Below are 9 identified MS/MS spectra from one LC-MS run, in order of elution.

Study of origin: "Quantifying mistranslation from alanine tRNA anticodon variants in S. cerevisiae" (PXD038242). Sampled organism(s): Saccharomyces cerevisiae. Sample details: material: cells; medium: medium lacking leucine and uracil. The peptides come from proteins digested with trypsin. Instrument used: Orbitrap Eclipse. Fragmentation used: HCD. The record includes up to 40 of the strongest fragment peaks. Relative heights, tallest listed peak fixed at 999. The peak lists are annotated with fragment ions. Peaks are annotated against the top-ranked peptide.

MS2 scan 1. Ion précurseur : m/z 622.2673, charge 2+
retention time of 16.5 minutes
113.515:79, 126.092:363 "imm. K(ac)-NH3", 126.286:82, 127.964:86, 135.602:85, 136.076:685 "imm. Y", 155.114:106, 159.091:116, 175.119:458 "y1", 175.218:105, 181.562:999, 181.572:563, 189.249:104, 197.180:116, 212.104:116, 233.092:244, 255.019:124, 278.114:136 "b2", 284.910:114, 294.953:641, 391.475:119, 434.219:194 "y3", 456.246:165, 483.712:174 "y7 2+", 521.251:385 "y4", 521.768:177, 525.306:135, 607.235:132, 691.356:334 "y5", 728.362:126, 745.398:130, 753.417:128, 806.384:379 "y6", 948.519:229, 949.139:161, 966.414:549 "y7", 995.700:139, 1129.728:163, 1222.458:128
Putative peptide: YNC[Carbamidomethyl]DK[Acetyl]SVC[Carbamidomethyl]R (confidence 0.99)
PTMs: carbamidomethylation on C3, acetylation on K5 and carbamidomethylation on C8
Organism: Saccharomyces cerevisiae

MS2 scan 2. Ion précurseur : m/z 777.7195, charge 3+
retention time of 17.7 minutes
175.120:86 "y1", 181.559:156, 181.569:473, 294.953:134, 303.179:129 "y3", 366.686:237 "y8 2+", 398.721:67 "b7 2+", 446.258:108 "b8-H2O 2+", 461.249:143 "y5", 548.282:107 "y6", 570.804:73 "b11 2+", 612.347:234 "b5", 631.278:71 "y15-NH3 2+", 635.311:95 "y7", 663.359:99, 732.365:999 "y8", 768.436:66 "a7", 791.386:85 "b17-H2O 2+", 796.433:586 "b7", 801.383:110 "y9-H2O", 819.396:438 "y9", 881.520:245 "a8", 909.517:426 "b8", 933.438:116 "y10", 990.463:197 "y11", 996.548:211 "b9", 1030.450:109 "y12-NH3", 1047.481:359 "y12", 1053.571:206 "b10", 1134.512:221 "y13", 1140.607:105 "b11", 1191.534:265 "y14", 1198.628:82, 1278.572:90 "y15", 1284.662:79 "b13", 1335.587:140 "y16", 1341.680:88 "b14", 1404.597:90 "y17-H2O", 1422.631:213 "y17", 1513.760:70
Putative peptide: K[Acetyl]RPTSPSISGSGSGGNSPSSSAGAR (confidence 0.95)
PTMs: acetylation on K1
Organism: Saccharomyces cerevisiae

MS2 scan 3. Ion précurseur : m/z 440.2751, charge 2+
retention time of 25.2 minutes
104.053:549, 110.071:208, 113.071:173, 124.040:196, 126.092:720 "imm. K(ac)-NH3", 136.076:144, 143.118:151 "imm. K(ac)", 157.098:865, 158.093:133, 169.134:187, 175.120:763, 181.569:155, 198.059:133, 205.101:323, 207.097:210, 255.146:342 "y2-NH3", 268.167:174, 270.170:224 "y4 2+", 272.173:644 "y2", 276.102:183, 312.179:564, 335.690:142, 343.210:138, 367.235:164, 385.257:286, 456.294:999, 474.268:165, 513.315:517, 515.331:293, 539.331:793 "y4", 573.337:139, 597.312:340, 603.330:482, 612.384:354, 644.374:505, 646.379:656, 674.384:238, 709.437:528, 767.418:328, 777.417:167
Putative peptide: QIVPK[Acetyl]RP (confidence 0.90)
PTMs: acetylation on K5
Organism: Saccharomyces cerevisiae

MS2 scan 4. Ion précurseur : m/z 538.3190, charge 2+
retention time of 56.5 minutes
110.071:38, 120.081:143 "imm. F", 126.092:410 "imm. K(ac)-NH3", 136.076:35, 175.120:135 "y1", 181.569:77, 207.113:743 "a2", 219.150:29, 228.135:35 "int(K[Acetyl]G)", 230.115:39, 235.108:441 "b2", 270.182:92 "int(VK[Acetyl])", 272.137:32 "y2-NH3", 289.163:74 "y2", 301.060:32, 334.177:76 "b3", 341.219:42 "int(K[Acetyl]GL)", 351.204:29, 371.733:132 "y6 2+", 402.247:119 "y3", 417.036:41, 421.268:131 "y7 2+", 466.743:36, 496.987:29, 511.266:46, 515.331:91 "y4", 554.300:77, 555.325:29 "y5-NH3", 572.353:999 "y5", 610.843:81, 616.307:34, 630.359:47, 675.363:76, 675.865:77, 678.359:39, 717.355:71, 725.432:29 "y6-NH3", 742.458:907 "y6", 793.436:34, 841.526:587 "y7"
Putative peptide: SFVK[Acetyl]GLLNR (confidence 0.99)
PTMs: acetylation on K4
Organism: Saccharomyces cerevisiae

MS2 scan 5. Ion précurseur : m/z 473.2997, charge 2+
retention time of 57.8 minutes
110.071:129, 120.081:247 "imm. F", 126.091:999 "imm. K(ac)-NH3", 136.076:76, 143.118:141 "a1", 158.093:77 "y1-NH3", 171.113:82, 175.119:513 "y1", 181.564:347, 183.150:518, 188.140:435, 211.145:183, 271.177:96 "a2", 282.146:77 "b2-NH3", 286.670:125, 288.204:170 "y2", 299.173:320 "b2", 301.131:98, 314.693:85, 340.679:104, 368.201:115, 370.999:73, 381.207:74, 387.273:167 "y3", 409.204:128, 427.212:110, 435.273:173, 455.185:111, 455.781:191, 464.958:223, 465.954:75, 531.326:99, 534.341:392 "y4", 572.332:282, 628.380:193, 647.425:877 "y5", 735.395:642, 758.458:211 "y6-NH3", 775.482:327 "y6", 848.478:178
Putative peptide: K[Acetyl]QLFVLR (confidence 0.95)
PTMs: acetylation on K1
Organism: Saccharomyces cerevisiae

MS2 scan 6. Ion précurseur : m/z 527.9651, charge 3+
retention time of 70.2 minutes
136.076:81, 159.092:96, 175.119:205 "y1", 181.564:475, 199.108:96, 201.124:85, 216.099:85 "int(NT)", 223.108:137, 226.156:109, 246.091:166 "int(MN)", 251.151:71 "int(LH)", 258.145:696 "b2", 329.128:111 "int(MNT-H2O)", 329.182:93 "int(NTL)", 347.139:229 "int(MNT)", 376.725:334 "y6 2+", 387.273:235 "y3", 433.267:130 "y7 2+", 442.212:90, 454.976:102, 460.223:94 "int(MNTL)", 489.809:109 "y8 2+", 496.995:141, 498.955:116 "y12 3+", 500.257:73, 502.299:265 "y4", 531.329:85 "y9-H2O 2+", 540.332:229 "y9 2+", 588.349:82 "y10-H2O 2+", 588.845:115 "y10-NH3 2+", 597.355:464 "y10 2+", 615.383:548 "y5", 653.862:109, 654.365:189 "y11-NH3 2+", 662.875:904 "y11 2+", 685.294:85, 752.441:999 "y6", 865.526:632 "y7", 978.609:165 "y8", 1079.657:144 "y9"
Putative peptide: SK[Acetyl]MNTLLHLDVIR (confidence 0.99)
PTMs: acetylation on K2
Organism: Saccharomyces cerevisiae

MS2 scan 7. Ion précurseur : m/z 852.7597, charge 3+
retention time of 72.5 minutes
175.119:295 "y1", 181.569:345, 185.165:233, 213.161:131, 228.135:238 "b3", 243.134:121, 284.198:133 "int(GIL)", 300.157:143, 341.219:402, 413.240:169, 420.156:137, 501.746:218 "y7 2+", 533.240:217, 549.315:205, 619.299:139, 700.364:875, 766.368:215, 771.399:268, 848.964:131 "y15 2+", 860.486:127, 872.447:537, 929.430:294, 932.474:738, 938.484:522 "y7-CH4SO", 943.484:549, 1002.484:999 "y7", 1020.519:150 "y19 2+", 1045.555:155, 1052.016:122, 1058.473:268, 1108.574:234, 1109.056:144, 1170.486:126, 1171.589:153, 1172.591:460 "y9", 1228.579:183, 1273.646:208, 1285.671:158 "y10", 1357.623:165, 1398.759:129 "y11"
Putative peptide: GAVSSDGNGDGAGILLGIPHEFM[Oxidation]K[Acetyl]R (confidence 0.90)
PTMs: oxidation on M23 and acetylation on K24
Organism: Saccharomyces cerevisiae

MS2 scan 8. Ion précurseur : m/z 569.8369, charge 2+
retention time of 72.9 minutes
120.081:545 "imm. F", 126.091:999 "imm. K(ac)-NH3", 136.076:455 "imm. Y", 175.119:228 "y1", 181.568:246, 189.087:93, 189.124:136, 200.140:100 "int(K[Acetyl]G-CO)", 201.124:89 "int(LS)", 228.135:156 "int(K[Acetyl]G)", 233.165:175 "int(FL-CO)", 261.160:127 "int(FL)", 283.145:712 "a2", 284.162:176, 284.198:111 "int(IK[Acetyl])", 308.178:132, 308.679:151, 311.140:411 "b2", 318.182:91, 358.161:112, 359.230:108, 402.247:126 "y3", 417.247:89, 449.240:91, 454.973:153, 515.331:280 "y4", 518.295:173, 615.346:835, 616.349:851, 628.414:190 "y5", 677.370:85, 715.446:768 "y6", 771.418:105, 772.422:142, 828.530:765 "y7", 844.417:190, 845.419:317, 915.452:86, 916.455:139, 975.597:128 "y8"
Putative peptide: YFLSLIK[Acetyl]GR (confidence 0.99)
PTMs: acetylation on K7

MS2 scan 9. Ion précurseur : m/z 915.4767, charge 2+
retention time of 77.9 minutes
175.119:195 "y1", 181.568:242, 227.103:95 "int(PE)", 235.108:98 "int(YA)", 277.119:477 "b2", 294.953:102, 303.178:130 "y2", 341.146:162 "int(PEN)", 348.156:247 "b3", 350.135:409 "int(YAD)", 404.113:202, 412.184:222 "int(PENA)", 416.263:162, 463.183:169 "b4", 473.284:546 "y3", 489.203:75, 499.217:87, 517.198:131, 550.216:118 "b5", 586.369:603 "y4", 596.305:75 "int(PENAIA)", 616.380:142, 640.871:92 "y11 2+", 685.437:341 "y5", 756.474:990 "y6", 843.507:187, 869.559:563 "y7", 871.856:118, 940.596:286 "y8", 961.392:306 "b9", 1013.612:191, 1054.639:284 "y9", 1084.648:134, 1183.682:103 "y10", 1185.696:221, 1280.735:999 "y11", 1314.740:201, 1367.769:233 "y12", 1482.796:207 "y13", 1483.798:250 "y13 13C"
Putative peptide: [Acetyl]-AYADSPENAIAVIK[Acetyl]QR (confidence 0.99)
PTMs: acetylation on the N-terminus and acetylation on K14
Organism: Saccharomyces cerevisiae